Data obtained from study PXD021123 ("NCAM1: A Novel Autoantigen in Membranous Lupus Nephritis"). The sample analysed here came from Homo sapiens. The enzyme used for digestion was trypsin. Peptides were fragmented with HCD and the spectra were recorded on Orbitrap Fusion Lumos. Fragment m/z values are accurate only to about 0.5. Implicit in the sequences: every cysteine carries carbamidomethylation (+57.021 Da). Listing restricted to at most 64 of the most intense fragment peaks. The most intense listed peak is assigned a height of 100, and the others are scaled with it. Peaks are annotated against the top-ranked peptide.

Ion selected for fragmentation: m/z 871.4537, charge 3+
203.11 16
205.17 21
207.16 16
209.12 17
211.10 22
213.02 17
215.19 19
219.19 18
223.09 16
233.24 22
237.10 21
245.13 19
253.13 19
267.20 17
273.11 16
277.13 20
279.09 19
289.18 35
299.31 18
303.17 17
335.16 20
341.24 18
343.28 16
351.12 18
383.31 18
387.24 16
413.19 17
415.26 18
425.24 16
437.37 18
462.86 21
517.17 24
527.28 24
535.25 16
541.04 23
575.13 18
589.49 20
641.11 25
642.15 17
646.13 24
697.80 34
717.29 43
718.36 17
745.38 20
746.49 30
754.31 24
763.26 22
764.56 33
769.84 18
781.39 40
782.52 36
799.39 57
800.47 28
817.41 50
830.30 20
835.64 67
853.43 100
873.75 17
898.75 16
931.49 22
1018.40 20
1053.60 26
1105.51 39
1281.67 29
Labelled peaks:
  289.18 y3
  517.17 y5
  717.29 y7
  830.30 y8
  931.49 y9
  1018.40 y10
  1105.51 y11
  853.43 b9
  462.86 b10^2+
  1053.60 b11
  527.28 b11^2+
  1281.67 b13
  697.80 b14^2+
  754.31 b15^2+
  745.38 b15-H2O^2+
  718.36 y7 M+1
Proposed peptides:
- GGLRPGSLDAEIDLLSSTLAELN[Deamidated]GGR: highly likely, 90%
Formula: C110H186N32O41; Calculated mass: 2611.3453 Da; Explained intensity: 31%; Bond coverage: 12 of 25; Source protein: Thyroid receptor-interacting protein 6 (TRIP6, Q15654); Protein positions: 86-111; Taxon: Homo sapiens; Neutral mass: 2611.339 Da